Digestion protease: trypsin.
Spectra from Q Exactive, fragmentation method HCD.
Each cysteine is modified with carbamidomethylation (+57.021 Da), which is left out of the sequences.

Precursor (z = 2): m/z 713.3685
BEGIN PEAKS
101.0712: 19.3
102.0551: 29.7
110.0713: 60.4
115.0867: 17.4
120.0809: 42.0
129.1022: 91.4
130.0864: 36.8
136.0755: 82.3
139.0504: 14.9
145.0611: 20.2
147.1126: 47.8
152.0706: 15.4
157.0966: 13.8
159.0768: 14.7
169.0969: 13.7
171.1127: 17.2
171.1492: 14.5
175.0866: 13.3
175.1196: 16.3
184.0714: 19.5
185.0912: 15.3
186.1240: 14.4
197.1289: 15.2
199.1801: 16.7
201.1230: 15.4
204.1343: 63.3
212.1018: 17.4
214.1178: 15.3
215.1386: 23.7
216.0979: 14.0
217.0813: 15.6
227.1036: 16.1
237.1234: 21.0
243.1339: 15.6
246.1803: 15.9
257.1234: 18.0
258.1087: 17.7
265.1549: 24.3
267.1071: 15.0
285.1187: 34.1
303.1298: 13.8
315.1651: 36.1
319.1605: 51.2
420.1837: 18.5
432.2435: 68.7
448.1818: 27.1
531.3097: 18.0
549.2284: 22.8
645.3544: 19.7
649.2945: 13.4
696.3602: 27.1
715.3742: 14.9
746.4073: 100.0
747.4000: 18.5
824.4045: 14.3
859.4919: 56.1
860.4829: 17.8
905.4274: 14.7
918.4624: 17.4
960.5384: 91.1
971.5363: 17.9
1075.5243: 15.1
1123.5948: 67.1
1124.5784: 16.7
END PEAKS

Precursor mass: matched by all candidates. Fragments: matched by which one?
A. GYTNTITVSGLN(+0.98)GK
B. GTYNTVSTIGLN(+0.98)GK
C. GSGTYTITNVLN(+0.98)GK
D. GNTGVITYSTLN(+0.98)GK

It's C: GSGTYTITNVLN(+0.98)GK.

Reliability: confident, 99%
Assigned peaks:
m/z 129.1022: y1-18
m/z 130.0864: y1-17
m/z 136.0755: imm(Y)
m/z 145.0611: b2
m/z 147.1126: y1
m/z 159.0768: internal GT
m/z 184.0714: b3-18
m/z 186.1240: y2-18
m/z 197.1289: internal TI-18
m/z 204.1343: y2
m/z 214.1178: internal NV
m/z 215.1386: internal TI
m/z 216.0979: internal TN
m/z 285.1187: b4-18
m/z 303.1298: b4
m/z 315.1651: internal TNV
m/z 319.1605: y3
m/z 432.2435: y4
m/z 448.1818: b5-18
m/z 531.3097: y5
m/z 549.2284: b6-18
m/z 645.3544: y6
m/z 746.4073: y7
m/z 859.4919: y8
m/z 960.5384: y9
m/z 1123.5948: y10